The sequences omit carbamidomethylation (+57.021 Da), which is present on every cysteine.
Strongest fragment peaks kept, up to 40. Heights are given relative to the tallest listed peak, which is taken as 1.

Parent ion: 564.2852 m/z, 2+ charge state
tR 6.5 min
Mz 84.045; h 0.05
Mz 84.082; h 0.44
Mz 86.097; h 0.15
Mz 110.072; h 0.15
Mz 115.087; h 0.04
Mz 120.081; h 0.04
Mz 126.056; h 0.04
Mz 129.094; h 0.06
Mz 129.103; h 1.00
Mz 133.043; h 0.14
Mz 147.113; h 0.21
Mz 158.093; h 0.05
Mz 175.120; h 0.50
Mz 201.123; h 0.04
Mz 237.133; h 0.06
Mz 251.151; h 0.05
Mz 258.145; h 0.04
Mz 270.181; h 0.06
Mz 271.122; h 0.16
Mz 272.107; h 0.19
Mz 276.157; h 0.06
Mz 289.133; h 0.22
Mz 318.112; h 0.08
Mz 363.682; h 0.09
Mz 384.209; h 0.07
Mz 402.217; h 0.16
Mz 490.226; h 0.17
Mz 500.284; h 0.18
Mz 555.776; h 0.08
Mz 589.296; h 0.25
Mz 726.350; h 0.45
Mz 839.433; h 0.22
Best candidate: CKLHVEGER, 99%
Modified residues: only the fixed ones | Elemental formula: C46H78N16O15S | Calculated mass: 1126.5553 Da | Error: +0.5 ppm | Share of listed intensity explained: 66% | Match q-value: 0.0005 | Protein: Laminin subunit beta-1 (Lamb1, P02469) | Organism: Mus musculus | Stretches of unproven order: C1-K2, E6-E8
Peaks accounted for: {"y1": 175.12, "y4": 490.23, "y5": 589.30, "y6": 726.35, "y6++": 363.68, "y7": 839.43, "b2": 289.13, "b3": 402.22, "y1-NH3": 158.09, "b2-H2O": 271.12, "b2-NH3": 272.11, "b3-H2O": 384.21, "a1": 133.04, "precursor-NH3++": 555.78, "int. HV": 237.13, "int. LH": 251.15, "E-H2O immonium": 84.05, "K-NH3 immonium": 84.08, "L/I immonium": 86.10, "H immonium": 110.07}

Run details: The sample derives from Mus musculus. The study asks how glucose availability shapes the cargo of extracellular vesicles released by gastric cancer cells. GAN-KP mouse gastric cancer cells were cultured in normal glucose, high glucose or long-term high glucose (a model of chronic diabetes), and EVs from the conditioned media were profiled by proteomics and transcriptomics. EVs isolated from conditioned media of GAN-KP cells; proteins analysed by LC-MS/MS on a Q Exactive and searched against SwissProt Mus musculus. Recorded for this sample: strain: GAN-KP gastric cancer cells; material: extracellular vesicles from conditioned medium. Digestion enzyme: trypsin. The data come from Q Exactive.